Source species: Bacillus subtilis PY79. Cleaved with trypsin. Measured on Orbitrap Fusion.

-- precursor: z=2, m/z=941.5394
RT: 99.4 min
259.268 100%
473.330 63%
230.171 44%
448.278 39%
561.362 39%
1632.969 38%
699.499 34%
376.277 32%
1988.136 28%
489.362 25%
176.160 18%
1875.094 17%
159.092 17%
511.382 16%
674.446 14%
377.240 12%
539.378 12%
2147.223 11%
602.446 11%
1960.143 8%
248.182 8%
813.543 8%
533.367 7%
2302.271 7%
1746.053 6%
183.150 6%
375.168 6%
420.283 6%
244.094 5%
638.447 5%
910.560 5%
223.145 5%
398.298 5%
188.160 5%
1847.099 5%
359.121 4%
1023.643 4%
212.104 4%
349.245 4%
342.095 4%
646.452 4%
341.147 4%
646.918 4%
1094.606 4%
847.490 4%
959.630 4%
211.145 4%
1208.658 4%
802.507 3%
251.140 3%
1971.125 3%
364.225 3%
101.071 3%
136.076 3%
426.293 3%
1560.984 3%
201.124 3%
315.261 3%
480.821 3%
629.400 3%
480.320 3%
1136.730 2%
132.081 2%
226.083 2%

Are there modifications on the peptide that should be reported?
Yes. What should be reported: a TMT 6/10/11-plex tag on the N-terminus and a TMT 6/10/11-plex tag on K12.

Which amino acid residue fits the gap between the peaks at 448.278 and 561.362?
The difference is 113.084, which corresponds to leucine or isoleucine (L/I), residue mass 113.084.

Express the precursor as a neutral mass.
In daltons, 1881.064, from (m/z − 1.00728) × 2.

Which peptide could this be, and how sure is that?
[TMT6plex]-FAIIPNYVFDPK[TMT6plex]
Estimated probability: 0.90

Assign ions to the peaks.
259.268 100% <n/a>
473.330 63% <y2>
230.171 44% <whole tag>
448.278 39% <b2>
561.362 39% <b3>
1632.969 38% <n/a>
699.499 34% <n/a>
376.277 32% <y1>
1988.136 28% <n/a>
489.362 25% <n/a>
176.160 18% <n/a>
1875.094 17% <n/a>
159.092 17% <n/a>
511.382 16% <n/a>
674.446 14% <b4>
377.240 12% <b1>
539.378 12% <n/a>
2147.223 11% <n/a>
602.446 11% <n/a>
1960.143 8% <n/a>
248.182 8% <n/a>
813.543 8% <n/a>
533.367 7% <a3>
2302.271 7% <n/a>
1746.053 6% <n/a>
183.150 6% <n/a>
375.168 6% <int. PNY>
420.283 6% <a2>
244.094 5% <n/a>
638.447 5% <n/a>
910.560 5% <n/a>
223.145 5% <n/a>
398.298 5% <n/a>
188.160 5% <n/a>
1847.099 5% <n/a>
359.121 4% <n/a>
1023.643 4% <n/a>
212.104 4% <n/a>
349.245 4% <a1>
342.095 4% <n/a>
646.452 4% <a4>
341.147 4% <n/a>
646.918 4% <n/a>
1094.606 4% <n/a>
847.490 4% <n/a>
959.630 4% <n/a>
211.145 4% <n/a>
1208.658 4% <y8>
802.507 3% <n/a>
251.140 3% <n/a>
1971.125 3% <n/a>
364.225 3% <n/a>
101.071 3% <n/a>
136.076 3% <imm. Y>
426.293 3% <n/a>
1560.984 3% <n/a>
201.124 3% <n/a>
315.261 3% <n/a>
480.821 3% <n/a>
629.400 3% <n/a>
480.320 3% <n/a>
1136.730 2% <n/a>
132.081 2% <n/a>
226.083 2% <n/a>

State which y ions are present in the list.
y1, y2 and y8.

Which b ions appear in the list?
b1, b2, b3 and b4.